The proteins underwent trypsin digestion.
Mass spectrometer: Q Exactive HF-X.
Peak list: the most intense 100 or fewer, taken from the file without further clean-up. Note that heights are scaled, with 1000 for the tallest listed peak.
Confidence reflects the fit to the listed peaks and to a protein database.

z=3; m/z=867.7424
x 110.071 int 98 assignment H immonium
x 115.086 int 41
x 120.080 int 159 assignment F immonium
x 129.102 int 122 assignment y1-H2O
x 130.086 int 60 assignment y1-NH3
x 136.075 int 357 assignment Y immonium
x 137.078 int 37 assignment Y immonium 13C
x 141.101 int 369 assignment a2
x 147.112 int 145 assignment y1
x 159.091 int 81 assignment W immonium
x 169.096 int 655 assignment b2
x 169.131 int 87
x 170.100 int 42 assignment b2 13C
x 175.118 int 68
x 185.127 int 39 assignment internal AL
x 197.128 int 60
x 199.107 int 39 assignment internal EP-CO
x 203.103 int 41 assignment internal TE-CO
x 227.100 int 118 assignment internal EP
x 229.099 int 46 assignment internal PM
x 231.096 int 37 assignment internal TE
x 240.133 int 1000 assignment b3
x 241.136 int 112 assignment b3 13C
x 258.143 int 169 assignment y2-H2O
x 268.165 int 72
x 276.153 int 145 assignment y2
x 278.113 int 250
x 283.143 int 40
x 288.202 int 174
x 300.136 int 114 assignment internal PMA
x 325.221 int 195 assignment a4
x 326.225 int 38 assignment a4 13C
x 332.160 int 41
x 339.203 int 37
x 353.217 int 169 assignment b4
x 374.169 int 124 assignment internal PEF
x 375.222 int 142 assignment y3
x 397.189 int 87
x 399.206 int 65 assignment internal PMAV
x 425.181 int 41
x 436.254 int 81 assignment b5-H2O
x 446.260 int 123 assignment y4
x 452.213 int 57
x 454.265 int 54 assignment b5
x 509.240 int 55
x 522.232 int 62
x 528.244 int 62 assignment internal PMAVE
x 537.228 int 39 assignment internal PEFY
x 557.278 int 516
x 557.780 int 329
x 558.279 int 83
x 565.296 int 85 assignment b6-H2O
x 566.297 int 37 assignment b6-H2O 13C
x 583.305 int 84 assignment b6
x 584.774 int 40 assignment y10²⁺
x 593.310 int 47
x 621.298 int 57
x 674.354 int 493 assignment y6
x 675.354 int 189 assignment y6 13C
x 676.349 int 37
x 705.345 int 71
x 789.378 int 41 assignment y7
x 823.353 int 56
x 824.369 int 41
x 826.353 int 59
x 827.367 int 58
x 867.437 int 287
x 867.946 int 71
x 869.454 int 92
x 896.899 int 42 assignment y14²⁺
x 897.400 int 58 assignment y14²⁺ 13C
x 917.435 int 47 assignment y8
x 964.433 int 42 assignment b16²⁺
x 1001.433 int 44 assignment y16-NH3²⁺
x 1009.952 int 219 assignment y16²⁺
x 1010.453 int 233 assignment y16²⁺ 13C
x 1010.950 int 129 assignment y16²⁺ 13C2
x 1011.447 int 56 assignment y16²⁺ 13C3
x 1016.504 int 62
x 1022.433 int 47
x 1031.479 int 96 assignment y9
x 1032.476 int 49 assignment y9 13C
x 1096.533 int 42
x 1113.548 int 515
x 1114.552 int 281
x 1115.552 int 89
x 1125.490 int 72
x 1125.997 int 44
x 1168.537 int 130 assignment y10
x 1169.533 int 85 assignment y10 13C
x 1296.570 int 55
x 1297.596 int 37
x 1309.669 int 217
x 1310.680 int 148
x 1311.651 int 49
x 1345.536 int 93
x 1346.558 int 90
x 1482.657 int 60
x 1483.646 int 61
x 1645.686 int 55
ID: PAALTEPEFYWQHNQDPMAVEK
Posterior probability: 99%
Other candidates: none
PTMs: none
Chemical formula: C118H169N29O36S
Theoretical neutral mass: 2600.2006 Da
Mass error: +1.8 ppm
Observed mass: 2600.205 Da
Order taken from the database: P1-A2, P7-E8, F9-Q12, P17-M18